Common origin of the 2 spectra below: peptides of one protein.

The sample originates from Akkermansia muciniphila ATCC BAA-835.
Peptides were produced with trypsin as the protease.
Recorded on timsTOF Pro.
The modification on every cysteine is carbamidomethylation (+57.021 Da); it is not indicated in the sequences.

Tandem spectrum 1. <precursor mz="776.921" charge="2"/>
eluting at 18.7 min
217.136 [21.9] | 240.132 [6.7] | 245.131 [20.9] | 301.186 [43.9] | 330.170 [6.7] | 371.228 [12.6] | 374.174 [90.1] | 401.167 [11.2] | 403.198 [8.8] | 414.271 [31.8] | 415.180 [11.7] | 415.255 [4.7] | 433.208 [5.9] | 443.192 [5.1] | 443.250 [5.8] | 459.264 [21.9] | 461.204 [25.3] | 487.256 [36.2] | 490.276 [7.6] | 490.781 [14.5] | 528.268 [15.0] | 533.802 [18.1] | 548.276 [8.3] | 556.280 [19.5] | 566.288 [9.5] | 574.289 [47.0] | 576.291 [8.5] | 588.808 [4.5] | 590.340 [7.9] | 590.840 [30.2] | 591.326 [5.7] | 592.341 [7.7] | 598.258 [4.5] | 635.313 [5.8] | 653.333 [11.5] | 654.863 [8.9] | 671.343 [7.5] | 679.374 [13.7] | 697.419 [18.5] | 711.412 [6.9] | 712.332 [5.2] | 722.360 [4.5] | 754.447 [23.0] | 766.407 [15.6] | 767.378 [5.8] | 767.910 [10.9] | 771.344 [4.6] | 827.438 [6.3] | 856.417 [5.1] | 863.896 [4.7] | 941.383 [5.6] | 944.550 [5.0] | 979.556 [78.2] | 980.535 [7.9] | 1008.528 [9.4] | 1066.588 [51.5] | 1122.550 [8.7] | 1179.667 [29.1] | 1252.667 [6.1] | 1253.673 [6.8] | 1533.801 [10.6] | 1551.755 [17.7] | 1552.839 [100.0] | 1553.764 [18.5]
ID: MLEISPQGPSVLPGK
How sure: 0.99
Peak labels:
| m/z | ion |
|---|---|
| 217.136 | a2 |
| 245.131 | b2 |
| 301.186 | y3 |
| 374.174 | b3 |
| 414.271 | y4 |
| 443.250 | internal-LEIS |
| 459.264 | a4 |
| 487.256 | b4 |
| 490.276 | y10²⁺ |
| 533.802 | y11²⁺ |
| 556.280 | b5-H2O |
| 574.289 | b5 |
| 590.340 | y12²⁺ |
| 653.333 | b6-H2O |
| 654.863 | y13²⁺ |
| 671.343 | b6 |
| 697.419 | y7 |
| 711.412 | y14²⁺ |
| 754.447 | y8 |
| 767.910 | prec-H2O²⁺ |
| 856.417 | b8 |
| 979.556 | y10 |
| 1066.588 | y11 |
| 1122.550 | b11-NH3 |
| 1179.667 | y12 |
| 1252.667 | b12 |
| 1253.673 | b12 13C |
| 1552.839 | prec |

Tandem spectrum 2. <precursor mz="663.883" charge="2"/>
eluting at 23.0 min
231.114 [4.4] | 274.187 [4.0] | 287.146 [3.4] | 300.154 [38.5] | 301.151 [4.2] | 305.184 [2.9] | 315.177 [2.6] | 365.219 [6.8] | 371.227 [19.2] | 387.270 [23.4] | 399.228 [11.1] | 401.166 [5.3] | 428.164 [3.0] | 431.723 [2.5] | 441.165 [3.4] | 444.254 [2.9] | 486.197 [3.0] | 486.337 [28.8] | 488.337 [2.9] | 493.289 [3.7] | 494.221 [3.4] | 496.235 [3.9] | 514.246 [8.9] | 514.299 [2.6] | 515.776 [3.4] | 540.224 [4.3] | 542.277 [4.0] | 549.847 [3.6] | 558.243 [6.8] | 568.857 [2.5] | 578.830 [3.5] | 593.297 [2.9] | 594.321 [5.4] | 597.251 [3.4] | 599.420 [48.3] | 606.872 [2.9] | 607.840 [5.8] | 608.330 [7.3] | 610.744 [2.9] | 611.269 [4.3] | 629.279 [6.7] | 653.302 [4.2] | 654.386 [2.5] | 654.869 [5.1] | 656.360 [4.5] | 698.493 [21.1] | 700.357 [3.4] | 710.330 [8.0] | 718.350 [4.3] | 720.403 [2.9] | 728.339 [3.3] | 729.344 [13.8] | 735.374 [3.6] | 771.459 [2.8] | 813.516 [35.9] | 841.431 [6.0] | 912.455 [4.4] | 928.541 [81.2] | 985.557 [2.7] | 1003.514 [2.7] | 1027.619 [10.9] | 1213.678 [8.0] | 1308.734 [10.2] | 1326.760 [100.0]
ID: LGEVDDVLVLVR
How sure: 0.99
Peak labels:
| m/z | ion |
|---|---|
| 274.187 | y2 |
| 300.154 | b3 |
| 371.227 | a4 |
| 387.270 | y3 |
| 399.228 | b4 |
| 401.166 | internal-GEVD |
| 486.337 | y4 |
| 496.235 | b5-H2O |
| 514.246 | b5 |
| 578.830 | y10²⁺ |
| 599.420 | y5 |
| 611.269 | b6-H2O |
| 629.279 | b6 |
| 654.869 | prec-H2O²⁺ |
| 698.493 | y6 |
| 710.330 | b7-H2O |
| 728.339 | b7 |
| 813.516 | y7 |
| 841.431 | b8 |
| 928.541 | y8 |
| 1027.619 | y9 |
| 1213.678 | y11 |
| 1326.760 | prec |

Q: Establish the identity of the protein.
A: Tubulin/FtsZ GTPase (Amuc_0152, B2ULV2).

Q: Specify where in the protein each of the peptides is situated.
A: MLEISPQGPSVLPGK (1-15), LGEVDDVLVLVR (259-270).

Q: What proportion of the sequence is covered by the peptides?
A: 27 of the 485 residues, or 6%.